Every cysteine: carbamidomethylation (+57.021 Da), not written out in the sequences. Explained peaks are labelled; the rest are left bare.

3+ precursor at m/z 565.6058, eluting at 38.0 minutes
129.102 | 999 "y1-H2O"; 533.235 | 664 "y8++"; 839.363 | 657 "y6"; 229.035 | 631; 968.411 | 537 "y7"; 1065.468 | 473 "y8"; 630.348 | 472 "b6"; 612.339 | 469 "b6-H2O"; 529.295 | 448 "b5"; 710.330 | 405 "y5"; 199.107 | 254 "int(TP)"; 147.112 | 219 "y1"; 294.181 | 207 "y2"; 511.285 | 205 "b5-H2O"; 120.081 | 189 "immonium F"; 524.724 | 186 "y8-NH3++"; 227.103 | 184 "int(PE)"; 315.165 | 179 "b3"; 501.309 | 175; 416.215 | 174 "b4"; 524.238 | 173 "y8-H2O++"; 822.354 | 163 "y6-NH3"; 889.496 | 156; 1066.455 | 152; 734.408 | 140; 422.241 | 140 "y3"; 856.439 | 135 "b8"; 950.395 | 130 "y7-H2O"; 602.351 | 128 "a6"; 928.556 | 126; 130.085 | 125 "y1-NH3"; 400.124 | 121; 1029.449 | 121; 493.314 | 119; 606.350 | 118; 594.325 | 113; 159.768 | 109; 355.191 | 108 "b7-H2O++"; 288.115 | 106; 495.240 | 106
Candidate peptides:
1) KADTLTPEECQQFK (high, 99%)
Bonds covered: 10 of 13; Protein match: Septin-7 (SEPTIN7, Q16181); Observed mass: 1693.796 Da; Stretches of unproven order: K1-D3, C10-Q11

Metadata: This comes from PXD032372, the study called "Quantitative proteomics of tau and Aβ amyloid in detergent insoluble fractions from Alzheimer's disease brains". The sample was obtained from Homo sapiens. The sample: material: frontal cortex; clinical group: Alzheimer's disease. Cleaved with Lys-N. Mass spectrometer: Orbitrap Eclipse. Fragmentation method: HCD.